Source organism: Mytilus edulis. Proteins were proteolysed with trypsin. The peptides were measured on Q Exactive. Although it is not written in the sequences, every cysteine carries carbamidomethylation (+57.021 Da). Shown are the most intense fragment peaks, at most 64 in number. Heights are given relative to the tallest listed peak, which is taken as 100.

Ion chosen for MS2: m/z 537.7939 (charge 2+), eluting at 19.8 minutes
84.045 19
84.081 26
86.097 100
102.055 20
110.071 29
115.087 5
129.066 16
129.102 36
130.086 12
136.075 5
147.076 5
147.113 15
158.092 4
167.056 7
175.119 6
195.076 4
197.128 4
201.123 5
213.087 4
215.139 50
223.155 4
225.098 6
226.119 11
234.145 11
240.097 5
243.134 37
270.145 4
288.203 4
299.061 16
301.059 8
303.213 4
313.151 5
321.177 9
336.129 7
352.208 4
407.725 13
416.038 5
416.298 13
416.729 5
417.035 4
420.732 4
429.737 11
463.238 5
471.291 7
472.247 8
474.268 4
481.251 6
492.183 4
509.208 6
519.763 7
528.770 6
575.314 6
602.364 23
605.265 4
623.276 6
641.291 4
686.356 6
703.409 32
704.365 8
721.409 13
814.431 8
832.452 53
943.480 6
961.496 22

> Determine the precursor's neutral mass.
That works out to 1073.573 Da: (m/z − 1.00728) × 2.

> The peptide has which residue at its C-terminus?
K (lysine).

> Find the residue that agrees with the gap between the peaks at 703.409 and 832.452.
The observed gap, 129.043, agrees with the residue mass of glutamate (E), 129.043.

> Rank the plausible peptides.
LEETGEIRK, probability 0.99

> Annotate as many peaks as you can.
147.113 (y1), 303.213 (y2), 416.298 (y3), 602.364 (y5), 703.409 (y6), 352.208 (y6++), 832.452 (y7), 416.729 (y7++), 961.496 (y8), 481.251 (y8++), 243.134 (b2), 129.102 (y1-H2O), 130.086 (y1-NH3), 407.725 (y7-H2O++), 943.480 (y8-H2O), 472.247 (y8-H2O++), 215.139 (a2), 84.045 (immonium E-H2O), 84.081 (immonium K-NH3), 86.097 (immonium L/I), 102.055 (immonium E)

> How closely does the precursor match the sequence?
The m/z calculates to 537.7931, so the error is +1.4 ppm.